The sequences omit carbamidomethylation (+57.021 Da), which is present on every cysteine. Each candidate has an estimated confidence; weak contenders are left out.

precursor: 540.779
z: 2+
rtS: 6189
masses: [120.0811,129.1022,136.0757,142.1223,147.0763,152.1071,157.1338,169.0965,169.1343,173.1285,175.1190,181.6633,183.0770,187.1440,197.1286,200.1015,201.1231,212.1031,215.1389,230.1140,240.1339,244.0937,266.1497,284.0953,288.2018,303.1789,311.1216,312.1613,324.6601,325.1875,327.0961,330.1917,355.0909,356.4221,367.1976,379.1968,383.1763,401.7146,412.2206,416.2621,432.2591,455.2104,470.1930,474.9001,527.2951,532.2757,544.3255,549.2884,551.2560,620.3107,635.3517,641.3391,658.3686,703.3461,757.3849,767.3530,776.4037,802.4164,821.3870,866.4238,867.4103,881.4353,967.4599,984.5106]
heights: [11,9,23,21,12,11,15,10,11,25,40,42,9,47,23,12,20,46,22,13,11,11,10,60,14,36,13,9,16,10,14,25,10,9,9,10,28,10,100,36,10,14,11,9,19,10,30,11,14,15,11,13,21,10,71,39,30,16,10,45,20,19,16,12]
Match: LTVM(+15.99)AHPPAAG, probability 0.99
Molecular formula: C47H77N13O14S
Monoisotopic mass: 1079.5434 Da
Matched intensity: 30%
Cleavages seen: 7 of 10
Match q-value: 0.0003
Source protein: Transporter PPE51 (PPE51, P9WHY3)
Protein's organism: Mycobacterium tuberculosis
Neutral mass: 1079.543 Da
Peak identities:
147.0763  y2
187.1440  a2
197.1286  b2-H2O
200.1015  y3-H2O
215.1389  b2
240.1339  int PAA
266.1497  int PPA
412.2206  y5
455.2104  int VM(+15.99)AH
532.2757  b5
549.2884  y6
620.3107  y7
767.3530  y8
802.4164  y9-CH4SO
866.4238  y9
967.4599  y10

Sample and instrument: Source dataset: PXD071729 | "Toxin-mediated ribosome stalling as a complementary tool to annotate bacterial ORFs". Species: Mycobacterium tuberculosis H37Rv. The enzyme used for digestion was trypsin. Mass spectrometer used: Orbitrap Eclipse.